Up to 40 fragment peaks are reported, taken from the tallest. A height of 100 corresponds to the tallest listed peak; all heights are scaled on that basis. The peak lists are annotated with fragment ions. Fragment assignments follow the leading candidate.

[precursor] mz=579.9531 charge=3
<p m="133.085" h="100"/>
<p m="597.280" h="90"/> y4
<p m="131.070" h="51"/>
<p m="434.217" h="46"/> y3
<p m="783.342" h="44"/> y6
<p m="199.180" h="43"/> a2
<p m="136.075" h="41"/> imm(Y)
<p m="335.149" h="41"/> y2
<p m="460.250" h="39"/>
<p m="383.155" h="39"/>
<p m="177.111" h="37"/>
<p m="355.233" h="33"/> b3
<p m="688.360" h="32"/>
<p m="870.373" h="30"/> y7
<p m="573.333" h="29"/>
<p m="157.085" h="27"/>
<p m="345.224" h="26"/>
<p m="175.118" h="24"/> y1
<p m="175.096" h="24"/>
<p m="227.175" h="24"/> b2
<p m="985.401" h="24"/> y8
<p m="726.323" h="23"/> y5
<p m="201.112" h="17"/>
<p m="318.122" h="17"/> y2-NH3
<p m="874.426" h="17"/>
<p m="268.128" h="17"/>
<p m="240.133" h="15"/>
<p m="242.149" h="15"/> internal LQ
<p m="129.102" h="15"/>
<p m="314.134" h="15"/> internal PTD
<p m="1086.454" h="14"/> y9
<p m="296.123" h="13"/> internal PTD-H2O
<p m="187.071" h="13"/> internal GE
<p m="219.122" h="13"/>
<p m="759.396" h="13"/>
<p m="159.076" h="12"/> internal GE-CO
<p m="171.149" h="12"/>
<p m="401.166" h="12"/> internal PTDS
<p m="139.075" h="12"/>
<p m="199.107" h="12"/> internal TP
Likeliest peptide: LLQVTPTDSGEYVC[Carbamidomethyl]R, confident, 99%
Mods: carbamidomethylation on C14; Elemental formula: C74H120N20O26S; Theoretical neutral mass: 1736.8403 Da; Precursor error: -1.6 ppm; Bonds covered: 11 of 14; Source protein: Basement membrane-specific heparan sulfate proteoglycan core protein (Hspg2, E9PZ16); Protein's organism: Mus musculus; Measured neutral mass: 1736.837 Da; Order not fixed by the main ion series: V4-P6

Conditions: In terms of species, the sample is from Mus musculus. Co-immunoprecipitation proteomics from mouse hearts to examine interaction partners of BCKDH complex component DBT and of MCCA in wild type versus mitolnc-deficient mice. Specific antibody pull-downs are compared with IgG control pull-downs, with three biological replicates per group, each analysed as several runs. Experimental condition: treatment: anti-MCCA antibody pull-down. The proteins were cleaved with trypsin. Acquired on Q Exactive with HCD.